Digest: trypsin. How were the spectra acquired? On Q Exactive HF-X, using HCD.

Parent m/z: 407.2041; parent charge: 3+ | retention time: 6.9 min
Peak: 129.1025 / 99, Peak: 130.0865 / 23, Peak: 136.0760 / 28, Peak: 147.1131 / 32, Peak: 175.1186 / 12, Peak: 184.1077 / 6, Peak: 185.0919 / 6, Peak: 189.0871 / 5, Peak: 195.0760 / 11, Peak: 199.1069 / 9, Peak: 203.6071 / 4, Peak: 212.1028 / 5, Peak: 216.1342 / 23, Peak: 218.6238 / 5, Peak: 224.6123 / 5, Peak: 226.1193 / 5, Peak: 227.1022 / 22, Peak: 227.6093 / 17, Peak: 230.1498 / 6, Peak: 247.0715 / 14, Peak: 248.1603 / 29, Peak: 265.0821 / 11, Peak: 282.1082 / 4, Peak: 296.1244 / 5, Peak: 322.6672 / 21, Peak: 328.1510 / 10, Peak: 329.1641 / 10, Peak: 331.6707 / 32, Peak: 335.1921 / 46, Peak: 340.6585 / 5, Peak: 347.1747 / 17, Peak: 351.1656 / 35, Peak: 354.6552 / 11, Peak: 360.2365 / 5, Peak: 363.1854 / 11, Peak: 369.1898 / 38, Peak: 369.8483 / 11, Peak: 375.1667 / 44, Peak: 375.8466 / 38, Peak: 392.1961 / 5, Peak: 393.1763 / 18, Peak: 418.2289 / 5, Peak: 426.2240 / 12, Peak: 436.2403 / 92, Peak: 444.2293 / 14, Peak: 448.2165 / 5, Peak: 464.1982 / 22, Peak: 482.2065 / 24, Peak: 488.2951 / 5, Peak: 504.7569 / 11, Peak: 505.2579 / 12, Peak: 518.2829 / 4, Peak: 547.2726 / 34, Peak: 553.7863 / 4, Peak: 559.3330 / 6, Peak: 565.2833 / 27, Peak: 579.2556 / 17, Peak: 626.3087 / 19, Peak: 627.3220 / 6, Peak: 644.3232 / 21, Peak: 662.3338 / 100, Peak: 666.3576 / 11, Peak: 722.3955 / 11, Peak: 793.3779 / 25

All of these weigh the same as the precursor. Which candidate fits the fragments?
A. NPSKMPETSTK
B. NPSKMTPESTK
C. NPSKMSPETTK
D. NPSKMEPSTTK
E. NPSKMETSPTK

A; NPSKMPETSTK.

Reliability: secure
Fragment matches:
147.1131 → y1
248.1603 → y2
335.1921 → y3
436.2403 → y4
218.6238 → y4(2+)
565.2833 → y5
662.3338 → y6
331.6707 → y6(2+)
793.3779 → y7
504.7569 → y9(2+)
369.1898 → y10(3+)
212.1028 → b2
129.1025 → y1-H2O
130.0865 → y1-NH3
230.1498 → y2-H2O
418.2289 → y4-H2O
547.2726 → y5-H2O
644.3232 → y6-H2O
322.6672 → y6-H2O(2+)
195.0760 → b2-NH3
282.1082 → b3-NH3
184.1077 → a2
185.0919 → PS internal
189.0871 → TS internal
199.1069 → PE-CO internal
216.1342 → SK internal
227.1022 → PE internal
328.1510 → PET internal
329.1641 → SKM-H2O internal
347.1747 → SKM internal
444.2293 → PSKM internal
505.2579 → y9(2+) M+1